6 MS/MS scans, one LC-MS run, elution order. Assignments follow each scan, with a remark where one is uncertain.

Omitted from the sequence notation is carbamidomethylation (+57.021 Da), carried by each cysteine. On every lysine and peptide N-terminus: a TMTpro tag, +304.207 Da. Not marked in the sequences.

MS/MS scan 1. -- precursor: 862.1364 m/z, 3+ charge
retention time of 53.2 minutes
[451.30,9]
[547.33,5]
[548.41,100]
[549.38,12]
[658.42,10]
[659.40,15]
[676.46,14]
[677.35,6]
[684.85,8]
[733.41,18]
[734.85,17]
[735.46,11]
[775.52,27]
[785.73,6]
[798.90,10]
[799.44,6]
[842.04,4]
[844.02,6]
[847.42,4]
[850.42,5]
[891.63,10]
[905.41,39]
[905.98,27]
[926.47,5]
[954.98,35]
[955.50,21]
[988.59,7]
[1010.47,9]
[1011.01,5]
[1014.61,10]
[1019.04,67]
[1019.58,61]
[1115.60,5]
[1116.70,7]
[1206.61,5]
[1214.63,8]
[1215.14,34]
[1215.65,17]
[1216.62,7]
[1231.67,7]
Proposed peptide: GANGQ[Deamidated]PALTTHDQNVVQPK
Match confidence: 60%
Alternative assignments: GAN[Deamidated]GQPALTTHDQNVVQPK (15%)
Positional isomers that this scan does not fully resolve.
Annotated peaks, taking the likeliest candidate: 451.30: y1, 547.33: b3, 548.41: y2, 549.38: y2 isotope, 658.42: y3-H2O, 659.40: y3-NH3, 676.46: y3, 684.85: y9(2+), 733.41: b5, 734.85: b12(2+), 775.52: y4, 798.90: b13(2+), 905.41: b15(2+), 926.47: y14(2+), 954.98: b16(2+), 988.59: y6, 1014.61: b8, 1019.04: b17(2+), 1115.60: b9, 1116.70: y7, 1214.63: y8-NH3, 1231.67: y8

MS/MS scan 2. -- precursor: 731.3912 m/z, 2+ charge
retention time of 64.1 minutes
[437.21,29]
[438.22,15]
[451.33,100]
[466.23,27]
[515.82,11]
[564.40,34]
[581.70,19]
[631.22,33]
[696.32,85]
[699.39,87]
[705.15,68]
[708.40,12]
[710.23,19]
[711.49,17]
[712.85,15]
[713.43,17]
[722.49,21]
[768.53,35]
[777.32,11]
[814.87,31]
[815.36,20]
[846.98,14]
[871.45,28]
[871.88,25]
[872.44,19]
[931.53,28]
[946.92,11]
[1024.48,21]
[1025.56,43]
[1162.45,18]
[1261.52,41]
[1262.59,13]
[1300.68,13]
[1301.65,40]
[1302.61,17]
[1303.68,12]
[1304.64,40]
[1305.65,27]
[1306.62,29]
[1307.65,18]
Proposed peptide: GVEGVYDVYR via the M+1 peak
Match confidence: 25%
Annotated peaks: 437.21: y3, 871.45: y7, 1024.48: b7

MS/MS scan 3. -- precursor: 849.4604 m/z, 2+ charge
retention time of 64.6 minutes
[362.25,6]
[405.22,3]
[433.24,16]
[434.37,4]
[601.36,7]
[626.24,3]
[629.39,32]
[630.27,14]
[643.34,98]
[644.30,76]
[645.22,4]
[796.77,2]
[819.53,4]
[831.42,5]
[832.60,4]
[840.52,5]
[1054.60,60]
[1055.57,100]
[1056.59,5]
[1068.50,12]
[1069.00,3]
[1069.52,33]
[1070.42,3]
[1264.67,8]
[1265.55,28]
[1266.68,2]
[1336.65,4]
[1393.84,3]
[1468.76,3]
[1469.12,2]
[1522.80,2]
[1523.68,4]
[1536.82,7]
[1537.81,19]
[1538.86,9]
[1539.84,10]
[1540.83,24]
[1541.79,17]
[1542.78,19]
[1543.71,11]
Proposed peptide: GAPVPGGVDPQGWR via the M+1 peak
Match confidence: 99%
Calculated monoisotopic mass: 1695.9017 Da
Matched intensity: 41%
Annotated peaks: 362.25: b1, 405.22: a2, 433.24: b2, 434.37: b2 isotope, 601.36: a4, 626.24: y5-NH3, 629.39: b4, 630.27: b4 isotope, 643.34: y5, 840.52: b7, 1054.60: b9, 1068.50: y10, 1264.67: y12, 1336.65: b12, 1522.80: b13

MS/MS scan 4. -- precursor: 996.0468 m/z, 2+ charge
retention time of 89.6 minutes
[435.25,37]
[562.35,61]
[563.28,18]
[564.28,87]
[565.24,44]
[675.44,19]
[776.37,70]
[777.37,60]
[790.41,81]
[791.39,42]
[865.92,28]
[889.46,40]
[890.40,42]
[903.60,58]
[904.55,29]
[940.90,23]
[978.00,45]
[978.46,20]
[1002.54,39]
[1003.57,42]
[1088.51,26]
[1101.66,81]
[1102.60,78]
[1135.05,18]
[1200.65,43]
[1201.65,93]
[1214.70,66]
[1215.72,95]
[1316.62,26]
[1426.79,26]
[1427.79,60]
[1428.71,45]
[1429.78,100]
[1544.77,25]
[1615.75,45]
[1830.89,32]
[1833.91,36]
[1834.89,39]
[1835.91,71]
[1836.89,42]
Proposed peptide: AADLDLVVLPDEPYR via the M+1 peak
Match confidence: 99%
Calculated monoisotopic mass: 1989.0743 Da
Matched intensity: 41%
Annotated peaks: 435.25: y3, 562.35: b3, 563.28: b3 isotope, 564.28: y4, 675.44: b4, 776.37: y6, 790.41: b5, 791.39: b5 isotope, 889.46: y7, 903.60: b6, 904.55: b6 isotope, 1002.54: b7, 1101.66: b8, 1200.65: y10, 1214.70: b9, 1426.79: b11

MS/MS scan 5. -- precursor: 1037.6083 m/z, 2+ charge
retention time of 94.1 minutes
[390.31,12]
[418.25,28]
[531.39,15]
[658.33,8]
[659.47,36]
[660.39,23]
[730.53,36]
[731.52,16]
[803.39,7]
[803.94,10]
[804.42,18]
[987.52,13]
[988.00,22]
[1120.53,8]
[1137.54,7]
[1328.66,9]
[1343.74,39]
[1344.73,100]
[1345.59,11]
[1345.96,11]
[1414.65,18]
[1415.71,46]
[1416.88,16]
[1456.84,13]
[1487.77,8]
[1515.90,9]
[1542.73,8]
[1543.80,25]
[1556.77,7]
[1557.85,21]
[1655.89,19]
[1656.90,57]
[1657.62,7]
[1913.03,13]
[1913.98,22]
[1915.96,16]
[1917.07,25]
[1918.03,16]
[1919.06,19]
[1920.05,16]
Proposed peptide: LLQAPGTAFLVVASPER via the M+1 peak
Match confidence: 80%
Annotated peaks: 390.31: a1, 418.25: b1, 531.39: b2, 658.33: y6, 659.47: b3, 730.53: b4, 731.52: b4 isotope, 1343.74: y13, 1414.65: y14, 1415.71: b11, 1416.88: b11 isotope, 1542.73: y15, 1655.89: y16

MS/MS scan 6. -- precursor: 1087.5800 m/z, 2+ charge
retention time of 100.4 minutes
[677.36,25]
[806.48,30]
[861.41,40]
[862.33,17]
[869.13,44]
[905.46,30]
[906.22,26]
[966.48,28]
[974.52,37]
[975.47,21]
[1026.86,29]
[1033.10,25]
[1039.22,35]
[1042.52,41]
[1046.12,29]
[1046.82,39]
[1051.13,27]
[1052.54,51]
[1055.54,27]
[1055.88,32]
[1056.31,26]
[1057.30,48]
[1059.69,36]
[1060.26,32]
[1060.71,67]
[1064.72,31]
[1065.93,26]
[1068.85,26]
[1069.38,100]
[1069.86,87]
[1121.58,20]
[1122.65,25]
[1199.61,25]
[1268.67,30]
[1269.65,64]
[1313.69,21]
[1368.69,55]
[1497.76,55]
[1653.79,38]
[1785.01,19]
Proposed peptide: SEGVEVFFLTGLAESQR via the M+1 peak
Match confidence: 70%
Alternative assignments: SEGVEVFFLTGLAESQ[Deamidated]R (20%)
The 1 Da shift has two readings: isotope or deamidation.
Annotated peaks, taking the likeliest candidate: 677.36: b4, 806.48: b5, 861.41: y8, 862.33: y8 isotope, 905.46: b6, 974.52: y9, 975.47: y9 isotope, 1052.54: b7, 1121.58: y10, 1199.61: b8, 1268.67: y11

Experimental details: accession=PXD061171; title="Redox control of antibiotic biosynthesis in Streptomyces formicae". The origin of the sample is Streptomyces formicae. Experimental condition: material: whole-cell biomass; medium: SFM agar; time: 5 days growth. Enzymatic digestion was performed using trypsin. Instrument: Orbitrap Eclipse (fragmentation by CID). The fragment scans are low resolution (about ±0.5 m/z).